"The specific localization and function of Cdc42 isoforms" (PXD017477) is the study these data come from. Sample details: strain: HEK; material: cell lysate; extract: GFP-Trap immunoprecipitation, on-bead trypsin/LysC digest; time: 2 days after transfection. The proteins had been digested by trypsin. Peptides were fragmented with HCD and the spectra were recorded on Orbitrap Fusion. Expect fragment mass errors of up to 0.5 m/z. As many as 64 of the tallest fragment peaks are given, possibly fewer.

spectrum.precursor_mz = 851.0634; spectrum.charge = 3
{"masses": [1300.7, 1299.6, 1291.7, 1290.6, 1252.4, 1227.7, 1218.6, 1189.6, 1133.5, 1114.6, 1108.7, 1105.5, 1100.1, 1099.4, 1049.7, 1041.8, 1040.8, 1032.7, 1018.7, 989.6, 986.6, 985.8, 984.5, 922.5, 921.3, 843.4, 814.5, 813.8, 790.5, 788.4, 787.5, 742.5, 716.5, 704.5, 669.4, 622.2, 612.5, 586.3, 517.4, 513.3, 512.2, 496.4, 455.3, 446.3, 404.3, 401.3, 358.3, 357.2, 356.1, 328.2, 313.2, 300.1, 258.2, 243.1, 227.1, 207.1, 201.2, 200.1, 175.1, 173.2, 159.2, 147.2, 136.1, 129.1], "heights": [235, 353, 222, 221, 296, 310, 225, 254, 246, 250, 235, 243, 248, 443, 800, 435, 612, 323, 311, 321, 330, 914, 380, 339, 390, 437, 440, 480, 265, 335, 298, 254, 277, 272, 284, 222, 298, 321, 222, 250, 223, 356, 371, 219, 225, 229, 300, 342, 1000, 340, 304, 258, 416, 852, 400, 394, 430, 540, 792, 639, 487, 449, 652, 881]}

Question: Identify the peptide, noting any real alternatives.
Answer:
  KESTSEQMPSFPEMVYYIQEK (0.99)

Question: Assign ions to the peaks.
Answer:
mz,ion
129.1,y1-H2O
136.1,imm(Y)
147.2,y1
173.2,b3²⁺
258.2,b2
404.3,y3
446.3,b4
517.4,y4
790.5,b7
843.4,y6
921.3,b8
1105.5,b10
1252.4,b11
1299.6,y10
1300.7,y10 iso1